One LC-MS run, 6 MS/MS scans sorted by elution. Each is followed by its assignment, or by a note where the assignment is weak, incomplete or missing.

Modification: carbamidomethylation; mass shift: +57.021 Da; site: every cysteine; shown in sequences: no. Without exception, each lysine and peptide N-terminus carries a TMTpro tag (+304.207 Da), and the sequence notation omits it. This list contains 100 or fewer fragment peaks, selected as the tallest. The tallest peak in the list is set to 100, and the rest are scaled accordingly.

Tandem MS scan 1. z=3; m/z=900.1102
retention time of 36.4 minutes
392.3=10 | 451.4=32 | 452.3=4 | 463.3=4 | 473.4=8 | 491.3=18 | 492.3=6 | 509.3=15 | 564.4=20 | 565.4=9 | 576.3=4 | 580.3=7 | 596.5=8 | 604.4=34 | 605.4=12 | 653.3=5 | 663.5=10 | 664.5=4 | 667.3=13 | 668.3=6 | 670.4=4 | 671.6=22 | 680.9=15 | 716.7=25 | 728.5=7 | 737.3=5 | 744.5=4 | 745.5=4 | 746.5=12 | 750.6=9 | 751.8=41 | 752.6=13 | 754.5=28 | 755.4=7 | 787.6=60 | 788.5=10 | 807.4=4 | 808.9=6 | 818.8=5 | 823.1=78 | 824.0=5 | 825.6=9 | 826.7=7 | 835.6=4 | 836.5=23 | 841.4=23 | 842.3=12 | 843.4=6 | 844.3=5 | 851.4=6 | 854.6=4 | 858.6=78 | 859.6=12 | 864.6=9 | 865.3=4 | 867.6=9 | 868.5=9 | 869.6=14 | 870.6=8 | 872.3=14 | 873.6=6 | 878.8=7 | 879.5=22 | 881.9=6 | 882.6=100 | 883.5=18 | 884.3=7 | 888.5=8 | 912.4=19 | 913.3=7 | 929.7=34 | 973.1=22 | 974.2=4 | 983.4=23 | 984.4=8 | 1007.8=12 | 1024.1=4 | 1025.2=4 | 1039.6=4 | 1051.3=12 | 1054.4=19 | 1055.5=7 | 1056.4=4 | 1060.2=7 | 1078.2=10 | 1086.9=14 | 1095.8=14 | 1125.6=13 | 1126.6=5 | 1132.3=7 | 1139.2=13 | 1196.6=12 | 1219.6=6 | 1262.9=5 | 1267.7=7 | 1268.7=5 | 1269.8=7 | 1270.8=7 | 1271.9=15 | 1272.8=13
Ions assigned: y9 at 854.6; y14 at 1196.6; y15 +A at 1267.7; y25++ at 1054.4; b13 at 1269.8; b23++ at 1007.8; b17++ or y9-H2O at 836.5; y15 13C at 1268.7; b13 13C at 1270.8
Sequence: NGGGGGGGGSGLHCAGNGGGGGGGPRVVR as its M+2 isotope
Match confidence: possible, 55%
Other possibilities: none of these (possible, 45%)

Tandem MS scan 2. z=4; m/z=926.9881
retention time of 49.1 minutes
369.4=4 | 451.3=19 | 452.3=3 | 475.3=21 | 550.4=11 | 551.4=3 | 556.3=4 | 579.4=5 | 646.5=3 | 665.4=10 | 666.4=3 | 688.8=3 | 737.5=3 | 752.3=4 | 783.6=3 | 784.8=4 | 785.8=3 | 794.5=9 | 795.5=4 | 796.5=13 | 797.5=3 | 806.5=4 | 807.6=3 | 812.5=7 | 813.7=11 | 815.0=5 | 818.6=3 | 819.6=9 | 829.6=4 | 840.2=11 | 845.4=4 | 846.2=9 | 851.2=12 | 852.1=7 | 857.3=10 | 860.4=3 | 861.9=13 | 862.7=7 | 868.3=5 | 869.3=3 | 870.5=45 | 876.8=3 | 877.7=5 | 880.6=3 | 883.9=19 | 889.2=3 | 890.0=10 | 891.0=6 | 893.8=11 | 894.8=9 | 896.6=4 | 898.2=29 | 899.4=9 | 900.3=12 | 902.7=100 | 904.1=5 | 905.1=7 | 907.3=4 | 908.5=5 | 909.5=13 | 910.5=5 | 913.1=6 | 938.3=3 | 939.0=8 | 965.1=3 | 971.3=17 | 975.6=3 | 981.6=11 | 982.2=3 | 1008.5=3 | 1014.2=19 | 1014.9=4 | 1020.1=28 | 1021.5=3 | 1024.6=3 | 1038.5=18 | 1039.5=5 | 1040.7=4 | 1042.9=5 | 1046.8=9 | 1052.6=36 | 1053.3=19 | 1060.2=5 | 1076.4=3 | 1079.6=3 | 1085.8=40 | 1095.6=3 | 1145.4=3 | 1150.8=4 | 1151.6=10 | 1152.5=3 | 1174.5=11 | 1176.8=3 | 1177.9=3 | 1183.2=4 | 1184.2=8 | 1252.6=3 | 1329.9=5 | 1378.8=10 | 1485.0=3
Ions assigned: y1 +K at 451.3; y2 +V at 550.4; y3 +D at 665.4; y4 +E at 794.5; y5 +D at 909.5; y6 +E at 1038.5; y7 +I at 1151.6; y8 +T at 1252.6; y15++ at 1020.1; y19++ at 1378.8; y21++ +PD at 1485.0; b1 +K at 737.5; b3++ +PD at 475.3; b13++ at 1176.8; b16+++ +TTI at 890.0; b20+++ at 1052.6; b21+++ +V at 1085.8; y6-NH3 at 1021.5; y19-H3PO4++ at 1329.9; b15-H3PO4+++ at 819.6; b16-H3PO4+++ at 857.3; a2 at 806.5; b18+++ or y15-H3PO4++ at 971.3; precursor-H3PO4++++ at 902.7; y1 13C at 452.3; y2 13C at 551.4; y3 13C at 666.4; y4 13C at 795.5; y5 13C at 910.5; y6 13C at 1039.5; y7 13C at 1152.5
Sequence: KPDGVKESTES[+79.9663]SNTTIEDEDVK
Match confidence: unlikely, 30%
Other possibilities: KPDGVKESTESS[+79.9663]NTTIEDEDVK (unlikely, 30%); KPDGVKESTESSNT[+79.9663]TIEDEDVK (unlikely, 20%); KPDGVKES[+79.9663]TESSNTTIEDEDVK (unlikely, 10%); none of these (unlikely, 10%)
Protein's organism: Homo sapiens

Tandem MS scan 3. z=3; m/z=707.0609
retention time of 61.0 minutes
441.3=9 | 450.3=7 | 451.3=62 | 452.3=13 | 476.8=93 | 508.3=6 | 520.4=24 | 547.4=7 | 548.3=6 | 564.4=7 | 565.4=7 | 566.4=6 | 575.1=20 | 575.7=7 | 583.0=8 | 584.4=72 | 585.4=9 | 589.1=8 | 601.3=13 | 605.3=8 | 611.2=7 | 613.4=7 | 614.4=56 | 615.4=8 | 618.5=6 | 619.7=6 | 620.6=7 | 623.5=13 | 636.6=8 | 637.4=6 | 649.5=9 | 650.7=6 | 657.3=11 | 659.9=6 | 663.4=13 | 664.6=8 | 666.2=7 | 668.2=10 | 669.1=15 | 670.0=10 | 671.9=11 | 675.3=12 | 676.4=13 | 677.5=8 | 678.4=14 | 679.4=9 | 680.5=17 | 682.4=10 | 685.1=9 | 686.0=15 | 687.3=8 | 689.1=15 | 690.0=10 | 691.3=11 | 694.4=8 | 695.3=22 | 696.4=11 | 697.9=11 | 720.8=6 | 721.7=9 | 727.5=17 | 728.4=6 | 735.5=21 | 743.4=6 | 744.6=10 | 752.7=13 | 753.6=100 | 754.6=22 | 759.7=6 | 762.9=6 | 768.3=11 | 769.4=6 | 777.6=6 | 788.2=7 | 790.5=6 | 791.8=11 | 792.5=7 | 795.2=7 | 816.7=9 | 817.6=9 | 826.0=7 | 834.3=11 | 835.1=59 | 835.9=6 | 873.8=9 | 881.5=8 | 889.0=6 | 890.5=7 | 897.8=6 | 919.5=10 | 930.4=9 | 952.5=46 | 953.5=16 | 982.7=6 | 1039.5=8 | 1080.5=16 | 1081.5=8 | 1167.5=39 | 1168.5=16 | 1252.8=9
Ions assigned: y1 +K at 451.3; y2 +Y at 614.4; y3 +L at 727.5; y5 +PQ at 952.5; y6 +S at 1039.5; y6++ at 520.4; y9++ +LAQ at 676.4; b3 +N[+0.9840]NA at 605.3; b4 +Y at 768.3; b5 +L at 881.5; b6++ +A at 476.8; b7 +Q at 1080.5; b8 +S at 1167.5; b11++ +PQL at 753.6; b12++ +Y at 835.1; b8++ or y7++ at 584.4; y1 13C at 452.3; y2 13C at 615.4; y3 13C at 728.4; b4 13C at 769.4; y5 13C at 953.5; b7 13C at 1081.5; b8 13C at 1168.5
Sequence: N[+0.9840]NAYLAQSPQLYK
Match confidence: likely, 70%
Other possibilities: NN[+0.9840]AYLAQSPQLYK (unlikely, 30%)
Protein's organism: Homo sapiens

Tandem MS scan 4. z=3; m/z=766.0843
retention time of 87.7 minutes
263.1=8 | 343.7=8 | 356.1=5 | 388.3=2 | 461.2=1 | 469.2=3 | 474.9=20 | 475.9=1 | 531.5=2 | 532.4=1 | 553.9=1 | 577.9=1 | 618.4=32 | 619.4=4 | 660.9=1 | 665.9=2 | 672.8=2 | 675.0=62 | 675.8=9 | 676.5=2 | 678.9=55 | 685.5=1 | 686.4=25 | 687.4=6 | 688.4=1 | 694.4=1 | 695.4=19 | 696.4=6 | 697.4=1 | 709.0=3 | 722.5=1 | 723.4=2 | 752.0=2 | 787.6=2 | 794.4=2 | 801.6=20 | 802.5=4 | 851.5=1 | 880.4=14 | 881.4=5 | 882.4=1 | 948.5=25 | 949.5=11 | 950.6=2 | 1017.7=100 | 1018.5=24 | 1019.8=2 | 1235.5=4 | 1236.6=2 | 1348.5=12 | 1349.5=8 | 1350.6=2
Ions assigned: y2 +PF at 263.1; y3 +K at 695.4; y4 +V at 794.4; y5 +G at 851.5; y6 +P at 948.5; y6++ at 474.9; y7++ +L at 531.5; y10++ +PEE at 709.0; b5 at 880.4; b8 +PEE at 1235.5; b8++ at 618.4; b9 +L at 1348.5; b9++ at 675.0; b10++ +P at 723.4; b12++ +GV at 801.6; b13++ +K at 1017.7; y3 13C at 696.4; b5 13C at 881.4; y6 13C at 949.5; b8 13C at 1236.6; b9 13C at 1349.5
Sequence: DTMDLPEELPGVKPF
Match confidence: confident, 99%
Modifications: only the fixed ones
Explained intensity: 67%
Protein's organism: Homo sapiens

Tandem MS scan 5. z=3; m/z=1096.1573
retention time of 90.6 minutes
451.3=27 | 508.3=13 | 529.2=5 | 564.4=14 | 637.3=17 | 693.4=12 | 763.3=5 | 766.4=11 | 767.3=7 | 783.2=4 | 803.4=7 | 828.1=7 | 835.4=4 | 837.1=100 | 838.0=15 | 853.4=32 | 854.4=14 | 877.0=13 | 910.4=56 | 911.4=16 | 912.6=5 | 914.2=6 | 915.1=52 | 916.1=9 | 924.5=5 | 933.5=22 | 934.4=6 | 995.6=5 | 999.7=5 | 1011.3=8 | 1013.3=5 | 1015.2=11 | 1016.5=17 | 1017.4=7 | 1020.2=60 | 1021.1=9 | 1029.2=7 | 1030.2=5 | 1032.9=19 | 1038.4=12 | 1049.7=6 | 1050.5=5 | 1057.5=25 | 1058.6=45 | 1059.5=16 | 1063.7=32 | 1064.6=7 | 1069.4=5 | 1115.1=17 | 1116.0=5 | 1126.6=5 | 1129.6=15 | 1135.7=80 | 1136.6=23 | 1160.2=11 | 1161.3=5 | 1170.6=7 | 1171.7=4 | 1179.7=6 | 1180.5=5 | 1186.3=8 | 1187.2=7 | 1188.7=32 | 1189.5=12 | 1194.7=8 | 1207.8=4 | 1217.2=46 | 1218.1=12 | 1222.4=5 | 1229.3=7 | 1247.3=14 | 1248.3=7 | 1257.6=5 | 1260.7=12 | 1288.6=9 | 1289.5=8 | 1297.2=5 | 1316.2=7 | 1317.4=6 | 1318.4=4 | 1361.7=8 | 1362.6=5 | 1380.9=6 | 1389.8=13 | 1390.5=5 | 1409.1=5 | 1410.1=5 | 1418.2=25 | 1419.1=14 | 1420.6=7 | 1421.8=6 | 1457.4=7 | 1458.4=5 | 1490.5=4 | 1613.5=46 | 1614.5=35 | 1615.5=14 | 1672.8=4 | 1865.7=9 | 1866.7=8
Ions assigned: none made
Sequence: no peptide assigned

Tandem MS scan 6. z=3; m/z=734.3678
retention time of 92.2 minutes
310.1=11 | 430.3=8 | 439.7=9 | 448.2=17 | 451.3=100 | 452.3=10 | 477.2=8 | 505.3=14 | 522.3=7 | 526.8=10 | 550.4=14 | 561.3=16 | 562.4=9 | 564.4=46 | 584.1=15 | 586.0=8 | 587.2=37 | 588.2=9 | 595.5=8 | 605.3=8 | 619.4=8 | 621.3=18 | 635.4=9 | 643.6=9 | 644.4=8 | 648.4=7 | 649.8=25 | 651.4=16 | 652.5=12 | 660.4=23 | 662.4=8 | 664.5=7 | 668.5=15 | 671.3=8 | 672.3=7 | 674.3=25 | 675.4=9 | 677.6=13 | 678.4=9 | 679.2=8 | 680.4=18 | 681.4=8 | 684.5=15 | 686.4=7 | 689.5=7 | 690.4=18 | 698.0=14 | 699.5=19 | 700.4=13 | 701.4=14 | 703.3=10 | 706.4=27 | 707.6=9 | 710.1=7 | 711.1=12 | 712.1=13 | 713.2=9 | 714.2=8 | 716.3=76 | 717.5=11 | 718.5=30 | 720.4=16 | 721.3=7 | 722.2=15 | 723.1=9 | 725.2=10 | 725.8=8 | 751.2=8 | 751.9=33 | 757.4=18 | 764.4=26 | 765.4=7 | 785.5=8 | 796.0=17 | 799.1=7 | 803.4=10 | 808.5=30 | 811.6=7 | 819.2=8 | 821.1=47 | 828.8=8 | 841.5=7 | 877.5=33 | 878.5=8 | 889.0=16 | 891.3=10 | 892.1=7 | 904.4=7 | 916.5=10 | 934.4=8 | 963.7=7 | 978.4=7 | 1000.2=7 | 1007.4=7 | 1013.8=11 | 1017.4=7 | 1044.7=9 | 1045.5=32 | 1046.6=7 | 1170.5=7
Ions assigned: y4 at 448.2; y5 +L at 561.3; y6 +I at 674.3; y7 +E at 803.4; y8 +L at 916.5; b2 +WC at 651.4; b6 at 1007.4; b7 +Y at 1170.5; b8++ +D at 643.6; b11++ +LEI at 821.1; b12++ +L at 877.5; b14++ +DG at 963.7; y4-H2O at 430.3; b3 or b10++ at 764.4; y6 13C at 675.4
Sequence: WCLADGYDLEILDGTR
Match confidence: probable, 90%
Modifications: only the fixed ones
Explained intensity: 17%
Protein's organism: Homo sapiens

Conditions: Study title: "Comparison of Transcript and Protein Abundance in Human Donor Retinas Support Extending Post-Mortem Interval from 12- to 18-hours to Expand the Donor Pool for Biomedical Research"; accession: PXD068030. The biological material was derived from Homo sapiens. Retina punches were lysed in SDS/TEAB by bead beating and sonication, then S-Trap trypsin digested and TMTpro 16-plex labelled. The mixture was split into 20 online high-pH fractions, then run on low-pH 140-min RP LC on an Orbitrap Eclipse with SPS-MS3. The proteins were cleaved with trypsin. Mass spectrometer: Orbitrap Eclipse. Fragmentation method: CID. Fragments were measured at unit resolution, so match them within 0.5 m/z.